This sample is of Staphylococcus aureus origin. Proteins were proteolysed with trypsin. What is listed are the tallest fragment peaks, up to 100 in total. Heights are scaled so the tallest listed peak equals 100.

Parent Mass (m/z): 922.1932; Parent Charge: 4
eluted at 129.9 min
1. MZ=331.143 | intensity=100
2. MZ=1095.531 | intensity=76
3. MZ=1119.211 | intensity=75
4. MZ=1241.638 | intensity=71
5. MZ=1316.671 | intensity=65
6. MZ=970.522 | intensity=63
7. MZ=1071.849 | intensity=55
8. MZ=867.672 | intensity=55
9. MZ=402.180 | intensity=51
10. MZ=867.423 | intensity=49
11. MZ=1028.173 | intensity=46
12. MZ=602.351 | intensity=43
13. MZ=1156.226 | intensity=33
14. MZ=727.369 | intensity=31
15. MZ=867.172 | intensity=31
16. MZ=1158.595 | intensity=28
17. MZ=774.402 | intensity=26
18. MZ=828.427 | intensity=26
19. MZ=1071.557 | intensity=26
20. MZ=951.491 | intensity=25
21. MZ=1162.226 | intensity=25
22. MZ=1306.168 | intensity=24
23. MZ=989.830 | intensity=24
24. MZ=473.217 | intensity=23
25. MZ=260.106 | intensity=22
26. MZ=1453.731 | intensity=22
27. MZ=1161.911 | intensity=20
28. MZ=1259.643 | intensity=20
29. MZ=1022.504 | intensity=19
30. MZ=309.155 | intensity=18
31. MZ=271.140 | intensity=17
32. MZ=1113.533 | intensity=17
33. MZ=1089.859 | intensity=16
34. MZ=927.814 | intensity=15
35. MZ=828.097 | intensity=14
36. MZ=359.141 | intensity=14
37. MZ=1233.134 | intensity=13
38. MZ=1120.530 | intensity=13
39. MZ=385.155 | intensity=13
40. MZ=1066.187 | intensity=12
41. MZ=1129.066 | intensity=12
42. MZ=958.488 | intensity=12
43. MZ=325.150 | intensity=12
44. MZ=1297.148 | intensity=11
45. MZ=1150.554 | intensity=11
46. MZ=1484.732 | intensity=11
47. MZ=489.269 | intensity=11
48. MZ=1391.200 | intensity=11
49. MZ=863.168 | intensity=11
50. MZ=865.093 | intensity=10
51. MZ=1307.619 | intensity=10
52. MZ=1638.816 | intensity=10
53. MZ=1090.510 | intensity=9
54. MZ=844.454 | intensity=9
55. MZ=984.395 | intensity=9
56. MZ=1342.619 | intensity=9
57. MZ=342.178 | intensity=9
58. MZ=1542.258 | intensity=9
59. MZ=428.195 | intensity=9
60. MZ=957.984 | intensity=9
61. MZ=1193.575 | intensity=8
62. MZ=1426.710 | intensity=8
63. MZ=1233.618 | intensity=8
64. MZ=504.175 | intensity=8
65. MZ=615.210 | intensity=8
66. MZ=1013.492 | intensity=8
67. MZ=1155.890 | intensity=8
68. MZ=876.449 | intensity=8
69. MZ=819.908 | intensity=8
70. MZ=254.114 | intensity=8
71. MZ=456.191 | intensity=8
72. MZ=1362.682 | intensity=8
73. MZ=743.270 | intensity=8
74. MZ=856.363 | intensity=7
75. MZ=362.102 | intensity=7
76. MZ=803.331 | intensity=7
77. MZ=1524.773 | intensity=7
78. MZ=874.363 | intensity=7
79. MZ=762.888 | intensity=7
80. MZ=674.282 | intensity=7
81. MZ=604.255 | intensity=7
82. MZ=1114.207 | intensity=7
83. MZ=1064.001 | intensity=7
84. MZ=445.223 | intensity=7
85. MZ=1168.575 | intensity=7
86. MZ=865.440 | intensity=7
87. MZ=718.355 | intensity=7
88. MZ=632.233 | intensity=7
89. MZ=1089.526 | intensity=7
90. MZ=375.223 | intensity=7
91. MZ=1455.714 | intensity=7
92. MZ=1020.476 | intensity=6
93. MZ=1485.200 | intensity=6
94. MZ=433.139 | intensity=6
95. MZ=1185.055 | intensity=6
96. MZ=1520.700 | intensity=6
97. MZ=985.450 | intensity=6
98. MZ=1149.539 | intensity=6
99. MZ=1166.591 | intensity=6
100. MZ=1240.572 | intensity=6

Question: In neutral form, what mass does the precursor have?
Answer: 3684.744 Da, the result of (m/z minus 1.00728) times 4.

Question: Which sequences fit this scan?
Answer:
1. AMQAAMDDAGIEPKDVQYLNAHGTSTPVGDLNEVK (0.99)

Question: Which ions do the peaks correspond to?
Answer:
internal-MQ	260.106
internal-QAA	271.140
b3	331.143
internal-MDD	362.102
y3	375.223
b4-NH3	385.155
b4	402.180
internal-AMDD	433.139
a5	445.223
b5-NH3	456.191
b5	473.217
y4	489.269
y5	602.351
b6	604.255
y14-H2O++	718.355
y14++	727.369
y15++	762.888
y7	774.402
y16++	819.908
y23+++	828.097
y23+++ M+1	828.427
y17++	876.449
y26+++	927.814
y27+++	951.491
y18++	957.984
y18++ M+1	958.488
y9	970.522
y28+++	989.830
y19-NH3++	1013.492
y29+++	1028.173
y10	1071.557
y30+++	1071.849
y31+++	1095.531
y32+++	1119.211
y21-NH3++	1120.530
y21++	1129.066
y11	1158.595
y33+++	1161.911
y23-NH3++	1233.134
y23++	1241.638
y12	1259.643
y24-H2O++	1297.148
y24++	1306.168
y13	1316.671
y25++	1362.682
y26++	1391.200
y27++	1426.710
y14	1453.731
b29++	1485.200
y15	1524.773
y16	1638.816